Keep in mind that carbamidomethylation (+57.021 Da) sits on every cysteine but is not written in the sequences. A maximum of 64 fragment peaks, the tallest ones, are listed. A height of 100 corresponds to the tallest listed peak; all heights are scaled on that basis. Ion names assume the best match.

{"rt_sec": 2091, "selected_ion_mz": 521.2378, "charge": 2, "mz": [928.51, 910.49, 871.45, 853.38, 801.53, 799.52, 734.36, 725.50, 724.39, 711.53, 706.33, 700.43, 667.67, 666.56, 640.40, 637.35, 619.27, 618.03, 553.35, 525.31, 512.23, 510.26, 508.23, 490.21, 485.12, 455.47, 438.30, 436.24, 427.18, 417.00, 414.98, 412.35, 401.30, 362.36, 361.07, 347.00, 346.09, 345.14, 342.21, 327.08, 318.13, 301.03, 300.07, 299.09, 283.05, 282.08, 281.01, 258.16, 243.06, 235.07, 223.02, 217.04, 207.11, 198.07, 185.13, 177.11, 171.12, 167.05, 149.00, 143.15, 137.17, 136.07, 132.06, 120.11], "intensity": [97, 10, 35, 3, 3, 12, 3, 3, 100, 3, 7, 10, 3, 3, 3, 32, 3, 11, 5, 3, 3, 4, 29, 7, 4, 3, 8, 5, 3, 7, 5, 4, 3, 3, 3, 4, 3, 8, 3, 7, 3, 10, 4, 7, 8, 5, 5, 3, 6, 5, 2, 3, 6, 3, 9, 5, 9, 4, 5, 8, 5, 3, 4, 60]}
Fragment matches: y5 at 724.39; y7 at 928.51; imm F at 120.11; y6 at 871.45; y4 at 637.35; y3 at 508.23; y7-H2O at 910.49; b2 at 171.12; y1 at 185.13; a2 at 143.15; y2 at 345.14; y5-H2O at 706.33; y3-H2O at 490.21; y6 2+ at 436.24; y5 isotope at 725.50; b3 at 318.13; imm Y at 136.07; y6-H2O at 853.38
Proposed peptides:
1. LGFSEYCR[Label:13C(6)15N(4)] - high
Molecular formula: C39[13C]6H66N8[15N]4O14S | Calculated mass: 1040.4625 Da | Share of listed intensity explained: 66% | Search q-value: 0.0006 | Protein: DNA replication licensing factor MCM6 (MCM6, Q14566) | Position in protein: 715-722 | Protein's organism: Homo sapiens | Observed mass: 1040.461 Da | Residues whose order the peaks leave open: none

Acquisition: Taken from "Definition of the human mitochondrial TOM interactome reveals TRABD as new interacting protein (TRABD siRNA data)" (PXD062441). The sample was taken from Homo sapiens. The sample: strain: HEK293 Flp-In T-REx; material: whole cell lysate; medium: SILAC DMEM high glucose with 10% dialyzed FBS; time: 72 h after siRNA transfection; silac mix: TRABD siRNA versus non-targeting siRNA. The proteins underwent trypsin digestion. Instrument = Orbitrap Ascend; fragmentation = HCD. MS2 resolution: low (0.5 m/z tolerance).